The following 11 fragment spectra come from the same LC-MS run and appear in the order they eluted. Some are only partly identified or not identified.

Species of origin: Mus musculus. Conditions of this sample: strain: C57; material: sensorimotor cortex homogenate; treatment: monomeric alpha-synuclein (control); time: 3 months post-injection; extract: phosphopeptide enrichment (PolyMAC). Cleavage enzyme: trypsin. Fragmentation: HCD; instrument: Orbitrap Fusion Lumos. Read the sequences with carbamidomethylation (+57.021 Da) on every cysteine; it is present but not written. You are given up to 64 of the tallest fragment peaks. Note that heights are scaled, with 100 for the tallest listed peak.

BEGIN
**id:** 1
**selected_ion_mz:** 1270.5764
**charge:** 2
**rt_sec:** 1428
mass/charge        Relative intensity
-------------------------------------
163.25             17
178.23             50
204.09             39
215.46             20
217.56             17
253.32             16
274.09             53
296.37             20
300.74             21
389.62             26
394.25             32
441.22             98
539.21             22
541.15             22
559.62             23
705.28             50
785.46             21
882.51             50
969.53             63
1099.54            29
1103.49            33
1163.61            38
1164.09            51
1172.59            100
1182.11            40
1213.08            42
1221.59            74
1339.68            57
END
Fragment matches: 394.25 internal-PPAK, 441.22 b4-H3PO4, 705.28 b6-H3PO4, 785.46 y7, 882.51 y8, 969.53 y9, 1103.49 b10-H3PO4, 1221.59 prec-H3PO4++, 1339.68 y13
Sequences that fit: {"RSS(+79.97)QPS(+79.97)PTTVPASDSPPAKQDVK": "45%", "RS(+79.97)SQPS(+79.97)PTTVPASDSPPAKQDVK": "40%"}
Localization is not certain.
Organism: Mus musculus

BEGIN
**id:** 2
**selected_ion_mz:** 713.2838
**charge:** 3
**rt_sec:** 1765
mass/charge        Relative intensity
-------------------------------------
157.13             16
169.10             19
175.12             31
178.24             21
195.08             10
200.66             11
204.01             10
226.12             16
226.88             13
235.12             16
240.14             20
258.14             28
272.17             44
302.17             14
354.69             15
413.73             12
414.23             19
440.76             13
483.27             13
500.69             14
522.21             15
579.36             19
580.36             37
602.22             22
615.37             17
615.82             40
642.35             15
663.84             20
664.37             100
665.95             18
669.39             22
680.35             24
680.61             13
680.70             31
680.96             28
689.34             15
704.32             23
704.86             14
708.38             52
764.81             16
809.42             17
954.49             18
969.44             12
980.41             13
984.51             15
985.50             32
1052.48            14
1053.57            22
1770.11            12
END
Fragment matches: 175.12 y1, 272.17 y2, 354.69 y6++, 483.27 y4, 708.38 y6, 809.42 y7
Sequences that fit: {"AS(+79.97)PTS(+79.97)PGPEGGACTPQNPPR": "65%", "ASPT(+79.97)S(+79.97)PGPEGGACTPQNPPR": "15%", "AS(+79.97)PT(+79.97)SPGPEGGACTPQNPPR": "10%"}
Localization is not certain.
Organism: Mus musculus

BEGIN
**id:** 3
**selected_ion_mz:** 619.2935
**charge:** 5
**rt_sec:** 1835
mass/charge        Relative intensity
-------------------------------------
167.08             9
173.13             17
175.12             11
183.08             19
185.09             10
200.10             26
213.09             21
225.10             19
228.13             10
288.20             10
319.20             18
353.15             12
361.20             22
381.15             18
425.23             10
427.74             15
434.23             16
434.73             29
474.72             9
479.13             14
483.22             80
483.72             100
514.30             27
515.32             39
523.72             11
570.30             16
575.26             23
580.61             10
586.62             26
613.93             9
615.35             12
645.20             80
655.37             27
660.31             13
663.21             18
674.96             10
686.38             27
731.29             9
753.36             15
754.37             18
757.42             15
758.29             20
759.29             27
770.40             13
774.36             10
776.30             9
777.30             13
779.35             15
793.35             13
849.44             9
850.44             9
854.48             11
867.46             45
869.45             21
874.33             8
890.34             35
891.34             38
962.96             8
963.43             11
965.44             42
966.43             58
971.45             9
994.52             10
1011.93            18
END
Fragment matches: 175.12 y1, 183.08 b2-NH3, 200.10 b2, 288.20 y2, 427.74 y8++, 514.30 y4, 615.35 y5, 686.38 y6, 757.42 y7, 779.35 b23+++, 854.48 y8
Sequences that fit: {"AQPSDNAPEKGNKSPS(+79.97)PPPDGSPAATPEIR": "35%", "AQPSDNAPEKGNKS(+79.97)PSPPPDGSPAATPEIR": "35%", "AQPSDNAPEKGNKSPSPPPDGS(+79.97)PAATPEIR": "10%", "AQPS(+79.97)DNAPEKGNKSPSPPPDGSPAATPEIR": "10%"}
Localization is not certain.
Organism: Mus musculus

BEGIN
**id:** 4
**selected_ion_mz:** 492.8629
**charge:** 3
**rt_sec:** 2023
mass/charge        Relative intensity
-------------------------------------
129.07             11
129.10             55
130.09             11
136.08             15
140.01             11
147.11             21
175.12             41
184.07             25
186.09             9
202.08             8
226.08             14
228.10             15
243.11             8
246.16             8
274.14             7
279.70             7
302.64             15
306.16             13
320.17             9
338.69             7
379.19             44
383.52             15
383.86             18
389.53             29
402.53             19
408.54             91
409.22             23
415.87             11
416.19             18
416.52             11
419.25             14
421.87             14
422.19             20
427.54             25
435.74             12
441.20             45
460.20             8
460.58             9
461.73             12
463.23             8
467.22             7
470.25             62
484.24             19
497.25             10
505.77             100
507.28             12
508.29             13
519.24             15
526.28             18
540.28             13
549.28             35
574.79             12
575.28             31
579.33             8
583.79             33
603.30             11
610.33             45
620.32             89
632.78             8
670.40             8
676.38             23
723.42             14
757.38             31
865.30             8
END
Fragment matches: 175.12 y1, 184.07 b3-H3PO4, 306.16 y2, 379.19 y6++, 419.25 y3, 435.74 y7++, 460.20 prec-H3PO4+++, 470.25 y8-H3PO4++, 505.77 y9-H3PO4++, 519.24 y8++, 549.28 y10-H3PO4++, 603.30 y5-NH3, 620.32 y5, 632.78 y11-H3PO4++, 757.38 y6
Sequences that fit: {"GGS(+79.97)SAS(+79.97)LHNSLMR": "85%", "GGSS(+79.97)AS(+79.97)LHNSLMR": "15%"}
Localization is not certain.
Theoretical neutral mass: 1475.5629 Da
Mass error: +2.7 ppm
Organism: Mus musculus

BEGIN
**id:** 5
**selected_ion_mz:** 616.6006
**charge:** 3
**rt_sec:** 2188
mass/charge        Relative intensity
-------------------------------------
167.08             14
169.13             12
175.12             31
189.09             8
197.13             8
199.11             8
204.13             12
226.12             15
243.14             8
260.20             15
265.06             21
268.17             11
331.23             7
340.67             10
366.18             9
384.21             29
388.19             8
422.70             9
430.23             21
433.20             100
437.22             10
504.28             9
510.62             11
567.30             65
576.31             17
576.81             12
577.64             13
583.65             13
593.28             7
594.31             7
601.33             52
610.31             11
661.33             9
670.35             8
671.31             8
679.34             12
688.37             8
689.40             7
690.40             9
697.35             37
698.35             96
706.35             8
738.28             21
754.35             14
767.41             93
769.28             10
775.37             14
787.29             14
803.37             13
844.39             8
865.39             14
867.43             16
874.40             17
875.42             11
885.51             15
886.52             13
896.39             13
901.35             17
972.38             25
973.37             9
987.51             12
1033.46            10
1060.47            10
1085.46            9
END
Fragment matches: 175.12 y1, 189.09 b2, 384.21 y7-H3PO4++, 433.20 y7++, 504.28 y4, 601.33 y5, 670.35 y6-H3PO4, 767.41 y7-H3PO4, 769.28 b7-H2O, 787.29 b7, 865.39 y7
Sequences that fit: {"TSSKESS(+79.97)PVPS(+79.97)PTLDR": "40%", "TSS(+79.97)KESSPVPS(+79.97)PTLDR": "20%", "TSSKES(+79.97)SPVPS(+79.97)PTLDR": "20%"}
Localization is not certain.
Organism: Mus musculus

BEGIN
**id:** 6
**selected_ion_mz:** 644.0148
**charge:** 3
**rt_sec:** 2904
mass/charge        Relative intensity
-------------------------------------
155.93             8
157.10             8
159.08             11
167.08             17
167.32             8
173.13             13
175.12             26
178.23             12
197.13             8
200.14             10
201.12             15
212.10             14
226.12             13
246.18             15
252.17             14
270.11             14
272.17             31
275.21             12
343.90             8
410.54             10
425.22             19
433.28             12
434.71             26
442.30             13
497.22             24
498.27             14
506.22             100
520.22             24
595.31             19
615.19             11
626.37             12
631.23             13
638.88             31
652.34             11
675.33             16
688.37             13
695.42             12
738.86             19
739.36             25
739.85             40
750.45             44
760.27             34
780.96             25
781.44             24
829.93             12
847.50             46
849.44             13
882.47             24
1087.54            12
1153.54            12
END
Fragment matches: 159.08 b2, 175.12 y1, 272.17 y2, 425.22 b5-H2O, 638.88 y12-H3PO4++, 652.34 y11++, 695.42 y13-H3PO4++, 780.96 b16-H3PO4++, 829.93 b16++
Sequences that fit: {"ASIGNIALSPSPVRKS(+79.97)PR": "40%", "ASIGNIALS(+79.97)PSPVRKSPR": "25%", "ASIGNIALSPS(+79.97)PVRKSPR": "25%"}
Localization is not certain.
Organism: Mus musculus

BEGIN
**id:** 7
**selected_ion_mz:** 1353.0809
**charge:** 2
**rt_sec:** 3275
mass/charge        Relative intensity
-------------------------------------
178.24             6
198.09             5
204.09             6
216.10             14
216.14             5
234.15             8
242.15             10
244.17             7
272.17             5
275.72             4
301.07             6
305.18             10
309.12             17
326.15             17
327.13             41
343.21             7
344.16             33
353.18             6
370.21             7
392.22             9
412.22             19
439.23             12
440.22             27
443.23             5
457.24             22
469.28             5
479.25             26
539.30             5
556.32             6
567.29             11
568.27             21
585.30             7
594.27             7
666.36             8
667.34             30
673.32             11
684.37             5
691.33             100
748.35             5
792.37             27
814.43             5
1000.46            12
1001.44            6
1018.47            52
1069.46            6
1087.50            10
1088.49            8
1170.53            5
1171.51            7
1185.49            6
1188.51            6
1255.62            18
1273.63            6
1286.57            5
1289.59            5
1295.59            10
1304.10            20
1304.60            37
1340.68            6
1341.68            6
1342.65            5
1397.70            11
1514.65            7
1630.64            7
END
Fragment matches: 198.09 b2-H2O, 216.10 b2, 216.14 y2-H2O, 234.15 y2, 242.15 internal-QI, 305.18 y3, 326.15 b3-H2O, 327.13 b3-NH3, 344.16 b3, 370.21 internal-QIQ, 392.22 y4, 439.23 b4-H2O, 440.22 b4-NH3, 457.24 b4, 469.28 internal-QIQV, 479.25 y5, 567.29 b5-H2O, 568.27 b5-NH3, 585.30 b5, 594.27 y6, 666.36 b6-H2O, 667.34 b6-NH3, 673.32 y7-H2O, 684.37 b6, 691.33 y7, 792.37 y8, 1000.46 y10-H2O, 1001.44 y10-NH3, 1018.47 y10, 1087.50 y11-H3PO4, 1289.59 y13-H3PO4, 1304.10 prec-H3PO4++, 1304.60 prec-H3PO4++ isotope, 1630.64 y16
Sequences that fit: {"QSQIQVFEDGADTTS(+79.97)PETPDSSASK": "95%"}
Theoretical neutral mass: 2704.1389 Da
Mass error: +3.1 ppm
Organism: Mus musculus

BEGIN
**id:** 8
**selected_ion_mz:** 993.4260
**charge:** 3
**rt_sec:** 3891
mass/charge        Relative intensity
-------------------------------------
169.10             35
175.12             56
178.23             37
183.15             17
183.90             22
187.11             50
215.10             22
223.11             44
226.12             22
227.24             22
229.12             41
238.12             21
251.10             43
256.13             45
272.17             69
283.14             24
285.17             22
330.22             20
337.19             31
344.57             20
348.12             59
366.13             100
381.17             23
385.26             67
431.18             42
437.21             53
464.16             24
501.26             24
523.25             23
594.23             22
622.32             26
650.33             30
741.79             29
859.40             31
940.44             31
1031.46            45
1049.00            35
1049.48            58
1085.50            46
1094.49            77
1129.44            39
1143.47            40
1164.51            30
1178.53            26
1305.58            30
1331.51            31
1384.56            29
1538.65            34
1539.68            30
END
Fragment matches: 175.12 y1, 223.11 a2, 238.12 internal-PAS-H2O, 251.10 b2, 256.13 internal-PAS, 348.12 b3-H2O, 366.13 b3, 385.26 y3, 431.18 internal-SDVE, 594.23 b5, 859.40 y8-H3PO4, 1031.46 y10-H3PO4, 1094.49 y22-H3PO4++, 1129.44 y10, 1143.47 y22++, 1331.51 y12, 1538.65 y15-H3PO4
Sequences that fit: {"YSDVEVPASVTGHSFASDGDSGTCS(+79.97)PLR": "60%", "YSDVEVPASVTGHSFASDGDS(+79.97)GTCSPLR": "15%", "YSDVEVPASVTGHSFASDGDSGT(+79.97)CSPLR": "10%"}
Localization is not certain.
Organism: Mus musculus

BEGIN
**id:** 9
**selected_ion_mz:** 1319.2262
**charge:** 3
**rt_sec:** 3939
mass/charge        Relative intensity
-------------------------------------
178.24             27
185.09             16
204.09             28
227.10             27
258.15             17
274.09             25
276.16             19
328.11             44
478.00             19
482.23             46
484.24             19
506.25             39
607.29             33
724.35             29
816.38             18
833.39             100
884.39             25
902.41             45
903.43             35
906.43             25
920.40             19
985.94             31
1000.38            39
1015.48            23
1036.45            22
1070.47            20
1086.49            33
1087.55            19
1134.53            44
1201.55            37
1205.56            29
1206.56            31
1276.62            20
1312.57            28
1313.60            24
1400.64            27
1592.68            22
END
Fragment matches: 185.09 internal-PS, 227.10 internal-PE, 258.15 y2-H2O, 276.16 y2, 328.11 internal-PDD, 482.23 b5, 506.25 y4, 607.29 y5, 833.39 y7, 902.41 y8-H3PO4, 906.43 b9, 1000.38 y8, 1015.48 y9-H3PO4, 1134.53 b11, 1201.55 y11-H3PO4, 1205.56 b12, 1206.56 b12 isotope, 1276.62 b13, 1400.64 y13-H3PO4
Sequences that fit: {"APSPEPPTEEVAAETNST(+79.97)PDDLEAQDALS(+79.97)PETTEEK": "60%", "APSPEPPTEEVAAETNS(+79.97)TPDDLEAQDALS(+79.97)PETTEEK": "25%", "APSPEPPTEEVAAET(+79.97)NSTPDDLEAQDALS(+79.97)PETTEEK": "5%"}
Localization is not certain.
Organism: Mus musculus

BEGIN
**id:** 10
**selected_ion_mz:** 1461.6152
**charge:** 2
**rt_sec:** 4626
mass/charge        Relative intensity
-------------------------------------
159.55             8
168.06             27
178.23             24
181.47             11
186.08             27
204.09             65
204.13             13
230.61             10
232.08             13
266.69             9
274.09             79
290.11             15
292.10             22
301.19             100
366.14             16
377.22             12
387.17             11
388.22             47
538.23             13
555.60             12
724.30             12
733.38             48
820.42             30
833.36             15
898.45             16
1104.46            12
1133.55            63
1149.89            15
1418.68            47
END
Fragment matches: 204.13 y2, 290.11 b3-H2O, 301.19 y3, 388.22 y4, 733.38 y7, 820.42 y8, 1133.55 y11, 1418.68 y14
Sequences that fit: {"GYSYFTGSS(+79.97)PPLS(+79.97)PSTPSESPTFSPGK": "30%", "GYS(+79.97)YFTGSSPPLS(+79.97)PSTPSESPTFSPGK": "15%", "GYSYFTGS(+79.97)SPPLS(+79.97)PSTPSESPTFSPGK": "10%", "GYS(+79.97)YFTGSS(+79.97)PPLSPSTPSESPTFSPGK": "5%"}
Localization is not certain.

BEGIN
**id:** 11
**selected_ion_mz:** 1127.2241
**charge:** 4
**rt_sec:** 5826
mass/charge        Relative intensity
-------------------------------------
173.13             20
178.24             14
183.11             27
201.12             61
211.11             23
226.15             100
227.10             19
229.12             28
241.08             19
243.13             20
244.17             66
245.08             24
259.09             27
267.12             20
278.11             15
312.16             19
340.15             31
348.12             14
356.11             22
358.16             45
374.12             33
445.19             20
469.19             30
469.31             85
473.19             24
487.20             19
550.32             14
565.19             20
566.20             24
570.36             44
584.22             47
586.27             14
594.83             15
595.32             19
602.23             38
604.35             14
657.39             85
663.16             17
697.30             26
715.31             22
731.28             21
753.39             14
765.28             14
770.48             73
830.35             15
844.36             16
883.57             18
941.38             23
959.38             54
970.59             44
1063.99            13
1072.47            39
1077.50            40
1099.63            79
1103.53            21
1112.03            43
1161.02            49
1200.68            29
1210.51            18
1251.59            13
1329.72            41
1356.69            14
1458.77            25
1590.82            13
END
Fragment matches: 201.12 a2, 211.11 b2-H2O, 226.15 y2-H2O, 227.10 internal-PE, 229.12 b2, 241.08 internal-EE-H2O, 243.13 internal-EL, 244.17 y2, 245.08 internal-ED, 259.09 internal-EE, 278.11 internal-YN, 340.15 b3-H2O, 356.11 internal-EED-H2O, 358.16 b3, 374.12 internal-EED, 445.19 internal-DSLE, 469.19 b4-H2O, 469.31 y4, 473.19 internal-VEED, 487.20 b4, 550.32 y10++, 570.36 y5, 584.22 b5-H2O, 602.23 b5, 657.39 y6, 697.30 b6-H2O, 715.31 b6, 770.48 y7, 830.35 b7, 883.57 y8, 941.38 b8-H2O, 959.38 b8, 970.59 y9, 1072.47 b9, 1099.63 y10, 1161.02 y21-H3PO4++, 1200.68 y11, 1329.72 y12, 1458.77 y13
Sequences that fit: {"EVEEDLDELYDSLEMYNPS(+79.97)DS(+79.97)GPEMEETESILSTPKPK": "80%"}